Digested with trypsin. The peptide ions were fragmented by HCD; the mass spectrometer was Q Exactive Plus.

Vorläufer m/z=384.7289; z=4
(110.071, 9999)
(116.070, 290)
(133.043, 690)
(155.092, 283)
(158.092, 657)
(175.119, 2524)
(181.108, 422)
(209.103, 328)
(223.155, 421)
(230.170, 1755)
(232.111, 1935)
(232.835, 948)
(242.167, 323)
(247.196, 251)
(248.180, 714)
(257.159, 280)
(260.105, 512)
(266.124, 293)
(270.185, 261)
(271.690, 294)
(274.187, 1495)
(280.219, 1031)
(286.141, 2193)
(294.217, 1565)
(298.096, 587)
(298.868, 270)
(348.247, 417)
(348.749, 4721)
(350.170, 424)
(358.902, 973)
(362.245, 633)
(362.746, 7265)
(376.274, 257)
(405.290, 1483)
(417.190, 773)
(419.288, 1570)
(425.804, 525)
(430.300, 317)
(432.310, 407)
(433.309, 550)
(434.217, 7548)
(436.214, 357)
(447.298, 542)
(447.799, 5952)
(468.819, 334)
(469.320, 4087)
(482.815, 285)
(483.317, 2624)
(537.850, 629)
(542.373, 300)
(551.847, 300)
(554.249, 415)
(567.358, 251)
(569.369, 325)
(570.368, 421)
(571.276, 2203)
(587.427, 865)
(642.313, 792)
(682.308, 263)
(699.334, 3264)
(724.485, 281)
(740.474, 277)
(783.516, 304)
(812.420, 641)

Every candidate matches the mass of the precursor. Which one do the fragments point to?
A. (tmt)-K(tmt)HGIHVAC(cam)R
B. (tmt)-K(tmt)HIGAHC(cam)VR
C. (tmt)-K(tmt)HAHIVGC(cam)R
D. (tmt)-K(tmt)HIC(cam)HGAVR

(tmt)-K(tmt)HIGAHC(cam)VR, listed as B. Count of matched b and y ions: 10 for A, 19 for B, 7 for C and 11 for D.

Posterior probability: 99%
Fragment annotation: 110.071 = immonium H, 434.217 = y3, 362.746 = b2++, 447.799 = b4++, 699.334 = y6, 483.317 = b5++, 175.119 = y1, 571.276 = y4, 286.141 = y4++, 232.111 = int. C(cam)V-CO, 230.170 = intact tag, 419.288 = b3++, 294.217 = b1++, 274.187 = y2, 587.427 = b1, 642.313 = y5, 417.190 = y3-NH3, 133.043 = immonium C(cam), 158.092 = y1-NH3, 812.420 = y7, 298.096 = int. HC(cam), 260.105 = int. C(cam)V, 350.170 = y6++, 181.108 = int. AH-CO, 554.249 = y4-NH3, 209.103 = int. AH, 242.167 = b2+++, 551.847 = b6++, 266.124 = int. GAH, 724.485 = b2, 257.159 = y2-NH3, 298.868 = b4+++, 682.308 = y6-NH3